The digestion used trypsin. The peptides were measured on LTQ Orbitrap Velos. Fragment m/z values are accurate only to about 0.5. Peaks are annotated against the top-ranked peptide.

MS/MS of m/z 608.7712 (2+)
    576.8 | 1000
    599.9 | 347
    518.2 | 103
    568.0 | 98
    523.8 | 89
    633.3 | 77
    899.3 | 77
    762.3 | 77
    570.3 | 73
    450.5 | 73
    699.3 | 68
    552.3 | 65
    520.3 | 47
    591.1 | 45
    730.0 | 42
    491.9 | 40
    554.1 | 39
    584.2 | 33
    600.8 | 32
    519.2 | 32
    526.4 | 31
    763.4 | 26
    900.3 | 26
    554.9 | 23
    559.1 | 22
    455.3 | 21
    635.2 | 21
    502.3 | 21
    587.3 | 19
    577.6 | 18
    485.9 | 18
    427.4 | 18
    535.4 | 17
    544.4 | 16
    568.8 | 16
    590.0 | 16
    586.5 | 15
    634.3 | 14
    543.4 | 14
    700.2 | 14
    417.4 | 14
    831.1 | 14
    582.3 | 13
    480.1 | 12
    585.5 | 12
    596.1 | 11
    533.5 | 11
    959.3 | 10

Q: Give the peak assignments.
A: {"518.2": "y4+", "633.3": "y5+", "762.3": "y6+", "899.3": "y7+", "523.8": "y8++", "552.3": "y9++", "584.2": "b5+", "699.3": "b6+", "599.9": "p-H2O++", "519.2": "y4+ isotope", "634.3": "y5+ isotope", "700.2": "b6+ isotope", "763.4": "y6+ isotope", "900.3": "y7+ isotope"}

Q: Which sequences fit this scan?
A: {"LGM[+15.9949]HEDTQNR": "near certain"}